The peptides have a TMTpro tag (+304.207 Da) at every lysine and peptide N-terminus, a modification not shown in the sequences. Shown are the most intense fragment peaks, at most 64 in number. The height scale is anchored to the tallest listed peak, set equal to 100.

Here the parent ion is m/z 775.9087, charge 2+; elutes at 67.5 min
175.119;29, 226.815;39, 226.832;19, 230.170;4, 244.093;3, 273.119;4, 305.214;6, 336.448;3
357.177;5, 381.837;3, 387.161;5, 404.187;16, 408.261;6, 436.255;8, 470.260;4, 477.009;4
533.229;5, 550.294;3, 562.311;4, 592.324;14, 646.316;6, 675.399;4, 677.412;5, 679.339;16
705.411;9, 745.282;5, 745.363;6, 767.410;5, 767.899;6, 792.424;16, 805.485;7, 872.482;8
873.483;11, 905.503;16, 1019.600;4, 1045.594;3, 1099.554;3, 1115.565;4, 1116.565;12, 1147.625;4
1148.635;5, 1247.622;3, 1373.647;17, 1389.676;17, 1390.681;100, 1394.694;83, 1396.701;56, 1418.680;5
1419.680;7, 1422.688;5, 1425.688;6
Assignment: MNELLIENDR 65% or MNELLLENDR 35%
Marked peaks under the best match:
175.119;29 (y1), 226.815;39 (n/a), 226.832;19 (n/a), 230.170;4 (n/a), 244.093;3 (n/a), 273.119;4 (y2-NH3), 305.214;6 (intact tag), 336.448;3 (n/a)
357.177;5 (NEL internal), 381.837;3 (n/a), 387.161;5 (y3-NH3), 404.187;16 (y3), 408.261;6 (a1), 436.255;8 (b1), 470.260;4 (NELL internal), 477.009;4 (n/a)
533.229;5 (y4), 550.294;3 (b2), 562.311;4 (n/a), 592.324;14 (n/a), 646.316;6 (y5), 675.399;4 (n/a), 677.412;5 (n/a), 679.339;16 (b3)
705.411;9 (n/a), 745.282;5 (n/a), 745.363;6 (n/a), 767.410;5 (n/a), 767.899;6 (n/a), 792.424;16 (b4), 805.485;7 (n/a), 872.482;8 (y7)
873.483;11 (n/a), 905.503;16 (b5), 1019.600;4 (n/a), 1045.594;3 (n/a), 1099.554;3 (n/a), 1115.565;4 (y9), 1116.565;12 (n/a), 1147.625;4 (b7)
1148.635;5 (b7 isotope), 1247.622;3 (n/a), 1373.647;17 (n/a), 1389.676;17 (n/a), 1390.681;100 (n/a), 1394.694;83 (n/a), 1396.701;56 (n/a), 1418.680;5 (n/a)
1419.680;7 (n/a), 1422.688;5 (n/a), 1425.688;6 (n/a)

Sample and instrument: Source species: Bdellovibrio bacteriovorus HD100. Proteins were digested with trypsin. Data were collected on Orbitrap Fusion Lumos.